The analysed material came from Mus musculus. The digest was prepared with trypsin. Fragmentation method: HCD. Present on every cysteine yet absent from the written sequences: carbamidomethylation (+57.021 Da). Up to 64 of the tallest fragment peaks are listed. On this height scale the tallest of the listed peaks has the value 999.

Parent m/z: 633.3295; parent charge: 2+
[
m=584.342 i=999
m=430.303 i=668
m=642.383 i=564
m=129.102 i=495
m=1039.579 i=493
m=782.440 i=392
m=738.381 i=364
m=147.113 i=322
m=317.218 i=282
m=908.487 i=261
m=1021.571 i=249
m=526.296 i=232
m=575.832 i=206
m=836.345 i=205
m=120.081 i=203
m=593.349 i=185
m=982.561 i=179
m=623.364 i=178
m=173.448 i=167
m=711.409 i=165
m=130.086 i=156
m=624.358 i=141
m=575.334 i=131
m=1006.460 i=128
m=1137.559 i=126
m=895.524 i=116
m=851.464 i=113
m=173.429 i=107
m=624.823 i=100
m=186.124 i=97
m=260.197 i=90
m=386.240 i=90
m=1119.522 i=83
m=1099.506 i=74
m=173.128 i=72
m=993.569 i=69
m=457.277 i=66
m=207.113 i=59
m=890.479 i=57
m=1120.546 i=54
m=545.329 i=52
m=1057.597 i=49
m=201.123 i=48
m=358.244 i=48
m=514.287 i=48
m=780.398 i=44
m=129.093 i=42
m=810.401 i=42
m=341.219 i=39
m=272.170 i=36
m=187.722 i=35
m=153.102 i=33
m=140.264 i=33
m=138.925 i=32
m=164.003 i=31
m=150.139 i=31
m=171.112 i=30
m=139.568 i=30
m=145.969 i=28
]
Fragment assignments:
* 147.113 = y(1)
* 260.197 = y(2)
* 317.218 = y(3)
* 430.303 = y(4)
* 545.329 = y(5)
* 642.383 = y(6)
* 1137.559 = y(11)
* 186.124 = b(2)
* 386.240 = b(4)
* 457.277 = b(5)
* 1006.460 = b(10)
* 129.102 = y(1)-H2O
* 130.086 = y(1)-NH3
* 711.409 = y(7)-H3PO4
* 782.440 = y(8)-H3PO4
* 895.524 = y(9)-H3PO4
* 982.561 = y(10)-H3PO4
* 1039.579 = y(11)-H3PO4
* 526.296 = b(6)-H3PO4
* 738.381 = b(8)-H3PO4
* 851.464 = b(9)-H3PO4
* 908.487 = b(10)-H3PO4
* 1021.571 = b(11)-H3PO4
* 358.244 = a(4)
* 584.342 = parent-H3PO4 2+
* 171.112 = internal-LG
* 173.128 = internal-SL-CO
* 201.123 = internal-SL
Peptide call: KGSLAS[+79.9663]PDLGLK
Assignment confidence: confident
Other contenders: nothing close
Elemental formula: C52H93N14O20P | Share of listed intensity explained: 73% | Bonds covered: 10 of 11 | Organism: Mus musculus